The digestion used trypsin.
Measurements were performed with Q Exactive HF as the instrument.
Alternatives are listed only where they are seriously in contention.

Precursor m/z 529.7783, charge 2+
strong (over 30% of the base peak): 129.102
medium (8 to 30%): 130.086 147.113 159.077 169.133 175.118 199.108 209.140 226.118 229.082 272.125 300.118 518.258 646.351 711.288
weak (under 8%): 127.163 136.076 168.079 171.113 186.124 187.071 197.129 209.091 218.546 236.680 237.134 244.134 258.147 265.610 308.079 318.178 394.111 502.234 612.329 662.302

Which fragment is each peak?
y1-H2O: 129.10
y1-NH3: 130.09
y1: 147.11
b2: 229.08
a3: 272.13
b3: 300.12
y3: 318.18
y5: 518.26
b6: 612.33
y6: 646.35

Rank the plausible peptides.
[Acetyl]-ADALKAEGNK
Conf.: 99%
Could also be: none in contention

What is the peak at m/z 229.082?
At m/z 229.082: b2, corresponding to the first 2 residues (AD), charge 1+.